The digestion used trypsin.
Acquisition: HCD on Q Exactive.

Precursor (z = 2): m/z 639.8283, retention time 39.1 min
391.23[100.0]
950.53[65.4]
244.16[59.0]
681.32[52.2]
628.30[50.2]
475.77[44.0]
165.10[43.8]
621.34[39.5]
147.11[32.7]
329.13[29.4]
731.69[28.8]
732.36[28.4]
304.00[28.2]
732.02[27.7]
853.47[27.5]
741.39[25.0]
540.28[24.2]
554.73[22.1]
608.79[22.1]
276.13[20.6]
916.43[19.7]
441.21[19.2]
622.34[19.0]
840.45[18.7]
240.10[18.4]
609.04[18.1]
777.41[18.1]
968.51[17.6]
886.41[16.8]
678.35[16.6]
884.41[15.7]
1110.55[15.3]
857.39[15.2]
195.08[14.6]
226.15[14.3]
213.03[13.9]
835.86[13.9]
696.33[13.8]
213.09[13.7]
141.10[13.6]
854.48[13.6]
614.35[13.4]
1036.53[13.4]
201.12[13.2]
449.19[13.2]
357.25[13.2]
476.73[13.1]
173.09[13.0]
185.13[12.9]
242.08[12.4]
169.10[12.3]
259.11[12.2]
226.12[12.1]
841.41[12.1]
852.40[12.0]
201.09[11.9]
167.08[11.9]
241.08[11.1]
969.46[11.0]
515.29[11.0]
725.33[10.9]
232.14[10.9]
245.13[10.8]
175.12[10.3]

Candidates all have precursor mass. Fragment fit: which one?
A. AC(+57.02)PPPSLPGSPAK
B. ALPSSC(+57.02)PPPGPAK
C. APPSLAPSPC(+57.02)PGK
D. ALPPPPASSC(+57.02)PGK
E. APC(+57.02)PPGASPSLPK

Option E.

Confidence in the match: confident
Matched peaks:
  141.10 a2+
  147.11 y1+
  169.10 b2+
  226.12 int(PGA)
  226.15 y2-H2O+
  244.16 y2+
  329.13 b3+
  357.25 y3+
  475.77 y10++
  853.47 y9+
  950.53 y10+
  1110.55 y11+